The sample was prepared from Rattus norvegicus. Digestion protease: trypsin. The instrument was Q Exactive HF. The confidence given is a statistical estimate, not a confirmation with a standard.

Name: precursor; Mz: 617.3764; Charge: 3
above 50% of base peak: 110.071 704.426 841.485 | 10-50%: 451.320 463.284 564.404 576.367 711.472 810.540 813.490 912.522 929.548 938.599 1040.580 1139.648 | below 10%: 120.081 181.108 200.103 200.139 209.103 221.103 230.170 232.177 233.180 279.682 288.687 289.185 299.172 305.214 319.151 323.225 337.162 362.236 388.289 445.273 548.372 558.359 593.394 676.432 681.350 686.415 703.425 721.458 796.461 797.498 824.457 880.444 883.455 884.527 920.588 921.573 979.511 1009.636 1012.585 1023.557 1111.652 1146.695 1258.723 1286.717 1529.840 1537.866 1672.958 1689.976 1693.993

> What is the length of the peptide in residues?
Its length is 11 residues.

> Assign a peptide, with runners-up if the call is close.
(+304.21)-GTLQHAQVFLK(+304.21) - 99%

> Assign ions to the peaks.
110.071 [H immonium] | 120.081 [F immonium] | 181.108 [HA-CO internal] | 200.103 [AQ internal] | 209.103 [HA internal] | 299.172 [AQV internal] | 305.214 [tag ion] | 337.162 [QHA internal] | 362.236 [b(1)] | 445.273 [b(2)-H2O] | 451.320 [y(1)] | 463.284 [b(2)] | 548.372 [a(3)] | 558.359 [b(3)-H2O] | 564.404 [y(2)] | 576.367 [b(3)] | 676.432 [a(4)] | 686.415 [b(4)-H2O] | 704.426 [b(4)] | 711.472 [y(3)] | 810.540 [y(4)] | 813.490 [a(5)] | 824.457 [b(5)-NH3] | 841.485 [b(5)] | 884.527 [a(6)] | 912.522 [b(6)] | 921.573 [y(5)-NH3] | 938.599 [y(5)] | 1009.636 [y(6)] | 1012.585 [a(7)] | 1023.557 [b(7)-NH3] | 1040.580 [b(7)] | 1111.652 [a(8)] | 1139.648 [b(8)] | 1146.695 [y(7)] | 1258.723 [a(9)] | 1286.717 [b(9)]